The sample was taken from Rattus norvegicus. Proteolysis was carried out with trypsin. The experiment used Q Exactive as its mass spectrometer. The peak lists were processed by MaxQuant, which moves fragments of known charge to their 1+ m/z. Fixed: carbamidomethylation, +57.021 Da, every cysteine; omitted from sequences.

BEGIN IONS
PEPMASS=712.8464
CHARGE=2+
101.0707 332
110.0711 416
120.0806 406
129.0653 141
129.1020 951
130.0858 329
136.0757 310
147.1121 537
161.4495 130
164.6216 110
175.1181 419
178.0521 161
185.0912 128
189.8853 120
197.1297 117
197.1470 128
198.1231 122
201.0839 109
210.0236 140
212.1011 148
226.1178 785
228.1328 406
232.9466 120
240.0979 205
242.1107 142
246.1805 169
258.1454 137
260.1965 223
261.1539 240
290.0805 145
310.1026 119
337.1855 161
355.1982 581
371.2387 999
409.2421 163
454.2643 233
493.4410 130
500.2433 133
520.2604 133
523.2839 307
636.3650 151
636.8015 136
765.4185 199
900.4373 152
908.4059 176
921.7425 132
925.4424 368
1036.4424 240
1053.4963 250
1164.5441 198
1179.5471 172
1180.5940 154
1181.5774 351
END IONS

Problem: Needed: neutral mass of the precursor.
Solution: (m/z − 1.00728) × 2 = 1423.678 Da.

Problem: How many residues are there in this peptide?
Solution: 12 residues in total.

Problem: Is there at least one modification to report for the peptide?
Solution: No, there is none to report.

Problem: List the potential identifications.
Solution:
* GSVQQCEINYVK (prob. 99%)

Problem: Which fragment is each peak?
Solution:
147.1121  y1
246.1805  y2
409.2421  y3
523.2839  y4
636.3650  y5
765.4185  y6
925.4424  y7
1053.4963  y8
500.2433  b5
129.1020  y1-H2O
130.0858  y1-NH3
908.4059  y7-NH3
1164.5441  y9-NH3
226.1178  b3-H2O
101.0707  imm(Q)
136.0757  imm(Y)